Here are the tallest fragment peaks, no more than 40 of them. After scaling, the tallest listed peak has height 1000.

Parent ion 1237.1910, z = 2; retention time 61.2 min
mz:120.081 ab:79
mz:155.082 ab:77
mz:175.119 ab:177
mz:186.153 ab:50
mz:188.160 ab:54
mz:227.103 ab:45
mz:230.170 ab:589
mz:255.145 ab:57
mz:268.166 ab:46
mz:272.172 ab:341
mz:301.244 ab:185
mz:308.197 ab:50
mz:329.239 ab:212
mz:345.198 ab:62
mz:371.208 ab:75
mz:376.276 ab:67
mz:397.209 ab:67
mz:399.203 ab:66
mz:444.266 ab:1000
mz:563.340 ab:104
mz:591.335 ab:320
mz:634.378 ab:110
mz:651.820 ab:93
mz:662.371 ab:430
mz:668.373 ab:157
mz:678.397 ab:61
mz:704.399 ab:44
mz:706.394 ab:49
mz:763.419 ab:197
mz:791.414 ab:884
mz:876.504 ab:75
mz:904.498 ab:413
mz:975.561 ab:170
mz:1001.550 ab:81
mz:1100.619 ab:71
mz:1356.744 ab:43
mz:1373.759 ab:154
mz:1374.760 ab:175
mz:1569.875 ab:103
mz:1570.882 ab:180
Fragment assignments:
- 120.081: Imm-F
- 155.082: PG internal
- 175.119: y1
- 227.103: EP internal
- 230.170: cleaved tag
- 255.145: y2-NH3
- 268.166: IPG internal
- 272.172: y2
- 301.244: a1
- 308.197: PPI internal
- 329.239: b1
- 397.209: PGLE internal
- 399.203: PPGF internal
- 444.266: b2
- 563.340: a3
- 591.335: b3
- 634.378: a4
- 662.371: b4
- 668.373: y6
- 763.419: a5
- 791.414: b5
- 876.504: a6
- 904.498: b6
- 975.561: y9
- 1001.550: b7
- 1100.619: b8
- 1373.759: y13
- 1374.760: y13 13C
- 1569.875: y15
- 1570.882: y15 13C
Possible sequences:
#1 (tmt)-VDFAELPVPPGFPPIPGLEPR, almost certain, 99%
Molecular formula: C116[13C]4H182N25[15N]O30; Calculated mass: 2472.3620 Da; Intensity explained: 92%; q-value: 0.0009; Protein's organism: Mus musculus; Order not shown by the fragments: P9-F12, P13-I15, P16-E19

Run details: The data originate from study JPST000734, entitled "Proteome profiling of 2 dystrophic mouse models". The sample was taken from Mus musculus. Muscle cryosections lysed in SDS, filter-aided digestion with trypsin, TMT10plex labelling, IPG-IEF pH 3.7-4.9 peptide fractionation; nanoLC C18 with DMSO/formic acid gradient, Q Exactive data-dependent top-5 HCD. Sample details: strain: C57BL/6 background; material: tibialis anterior muscle; health: mixed: healthy and Duchenne muscular dystrophy models; time: 80 weeks of age; multiplexed genotypes: wild type, mdx, mdx52 (3 mice each); fraction: IEF fraction 22. Proteins were digested with trypsin. Which instrument and fragmentation? Q Exactive and HCD.